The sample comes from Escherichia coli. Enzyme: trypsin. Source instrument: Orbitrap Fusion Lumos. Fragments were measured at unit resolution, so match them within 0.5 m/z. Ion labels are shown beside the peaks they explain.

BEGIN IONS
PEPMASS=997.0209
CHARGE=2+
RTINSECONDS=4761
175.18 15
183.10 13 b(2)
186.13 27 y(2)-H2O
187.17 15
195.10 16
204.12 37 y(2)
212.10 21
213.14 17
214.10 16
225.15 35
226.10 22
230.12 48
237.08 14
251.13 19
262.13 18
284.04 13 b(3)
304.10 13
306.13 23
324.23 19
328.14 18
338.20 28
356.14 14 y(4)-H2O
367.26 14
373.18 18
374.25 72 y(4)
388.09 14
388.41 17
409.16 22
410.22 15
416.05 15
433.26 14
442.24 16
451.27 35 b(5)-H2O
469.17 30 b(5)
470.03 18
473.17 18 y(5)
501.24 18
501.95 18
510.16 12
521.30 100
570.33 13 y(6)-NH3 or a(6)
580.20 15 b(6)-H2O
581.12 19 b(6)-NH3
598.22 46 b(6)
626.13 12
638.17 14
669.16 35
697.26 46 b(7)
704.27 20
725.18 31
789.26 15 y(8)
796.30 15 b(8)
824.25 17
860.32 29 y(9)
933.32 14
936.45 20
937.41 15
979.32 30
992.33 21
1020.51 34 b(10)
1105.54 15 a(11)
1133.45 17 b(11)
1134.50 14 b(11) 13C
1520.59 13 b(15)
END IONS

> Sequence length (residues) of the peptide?
Number of residues: 20.

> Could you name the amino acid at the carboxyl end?
Lysine [K].

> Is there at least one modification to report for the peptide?
Yes, the peptide bears cyclisation to pyroglutamate on the N-terminus.

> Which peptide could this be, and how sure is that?
[-17.0265]-QATKGEVVSHIASDNVLGGK - 0.99

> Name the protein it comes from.
Ribose import binding protein RbsB (rbsB, P02925), residues 116 to 135.

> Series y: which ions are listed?
y2, y4, y5, y8 and y9.